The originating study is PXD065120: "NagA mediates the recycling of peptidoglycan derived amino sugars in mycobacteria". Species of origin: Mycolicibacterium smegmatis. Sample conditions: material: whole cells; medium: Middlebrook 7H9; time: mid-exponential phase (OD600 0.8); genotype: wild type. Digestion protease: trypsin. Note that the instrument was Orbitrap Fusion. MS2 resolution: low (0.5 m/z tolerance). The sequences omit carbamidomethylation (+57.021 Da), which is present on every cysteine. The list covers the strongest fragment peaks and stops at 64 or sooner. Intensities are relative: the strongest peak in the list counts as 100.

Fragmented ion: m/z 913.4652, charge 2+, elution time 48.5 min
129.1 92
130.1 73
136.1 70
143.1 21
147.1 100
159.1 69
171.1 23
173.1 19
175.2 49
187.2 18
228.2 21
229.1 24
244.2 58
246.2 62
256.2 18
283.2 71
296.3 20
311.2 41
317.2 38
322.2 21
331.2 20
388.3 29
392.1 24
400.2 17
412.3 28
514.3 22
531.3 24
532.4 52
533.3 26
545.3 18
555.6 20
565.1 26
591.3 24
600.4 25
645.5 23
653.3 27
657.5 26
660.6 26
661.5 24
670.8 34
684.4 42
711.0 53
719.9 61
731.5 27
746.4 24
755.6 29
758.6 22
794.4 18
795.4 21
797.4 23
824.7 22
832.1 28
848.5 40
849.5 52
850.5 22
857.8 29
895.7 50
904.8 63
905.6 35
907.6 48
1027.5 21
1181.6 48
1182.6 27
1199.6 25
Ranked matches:
* YFTATGRPTGEWAAAVK | high
Modified residues: none | Molecular formula: C84H124N22O24 | Explained intensity: 43% | Cleavages seen: 10 of 16 | Source protein: YhaN AAA domain-containing protein (MSMEG_5002, A0R266) | Order taken from the database: A4-R7, P8-E11
Matched peaks: 129.1 -> y1-H2O, 147.1 -> y1, 159.1 -> imm W, 228.2 -> y2-H2O, 229.1 -> y2-NH3, 246.2 -> y2, 283.2 -> a2, 311.2 -> b2, 317.2 -> y3, 388.3 -> y4, 412.3 -> b3, 591.3 -> b11^2, 645.5 -> y6, 684.4 -> b12^2, 719.9 -> b13^2, 755.6 -> b14^2, 758.6 -> y15^2, 797.4 -> b7, 832.1 -> y16^2, 904.8 -> precursor-H2O^2, 1181.6 -> b11, 1182.6 -> b11 isotope